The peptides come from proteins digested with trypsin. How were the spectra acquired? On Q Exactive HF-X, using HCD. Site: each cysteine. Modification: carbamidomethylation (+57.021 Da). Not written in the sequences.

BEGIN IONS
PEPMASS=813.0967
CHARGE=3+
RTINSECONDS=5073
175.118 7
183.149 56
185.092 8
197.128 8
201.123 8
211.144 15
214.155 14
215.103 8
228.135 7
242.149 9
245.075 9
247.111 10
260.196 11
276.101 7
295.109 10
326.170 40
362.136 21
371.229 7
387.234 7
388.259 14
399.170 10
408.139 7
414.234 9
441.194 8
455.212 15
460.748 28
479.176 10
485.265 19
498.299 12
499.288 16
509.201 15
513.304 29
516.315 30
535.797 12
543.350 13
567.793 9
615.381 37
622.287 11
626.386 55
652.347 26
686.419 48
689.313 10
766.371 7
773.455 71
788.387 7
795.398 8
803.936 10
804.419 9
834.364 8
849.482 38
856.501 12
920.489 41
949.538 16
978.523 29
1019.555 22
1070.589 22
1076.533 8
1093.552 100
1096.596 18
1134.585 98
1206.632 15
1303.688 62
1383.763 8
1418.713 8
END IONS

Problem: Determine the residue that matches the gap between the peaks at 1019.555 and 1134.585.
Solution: Gap of 115.030 observed, consistent with residue mass 115.027 for aspartate (D).

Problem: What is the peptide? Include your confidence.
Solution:
#1 KGVEVLFM[+15.9949]VDPIDEYAVQQLK, firm

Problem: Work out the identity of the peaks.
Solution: y2 260.196, y3 388.259, y4 516.315, y5 615.381, y6 686.419, y7 849.482, y8 978.523, y9 1093.552, y10 1206.632, y11 1303.688, y11^2+ 652.347, y12 1418.713, b4 414.234, b5 513.304, b6 626.386, b7 773.455, b7^2+ 387.234, b8 920.489, b8^2+ 460.748, b9 1019.555, b10 1134.585, b10^2+ 567.793, y3-NH3 371.229, y4-H2O 498.299, y4-NH3 499.288, y9-NH3 1076.533, b10-CH4SO 1070.589, int PI-CO 183.149, int PI 211.144, int QL-CO 214.155, int VD 215.103, int VQ 228.135, int QL 242.149, int DE 245.075, int M[+15.9949]V 247.111, int FM[+15.9949] 295.109, int DPI 326.170, int M[+15.9949]VD 362.136, int DEY 408.139, int DPID 441.194, int PIDE 455.212, int DEYA 479.176, int PIDEYA 689.313

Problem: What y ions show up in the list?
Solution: y2, y3, y4, y5, y6, y7, y8, y9, y10, y11 and y12.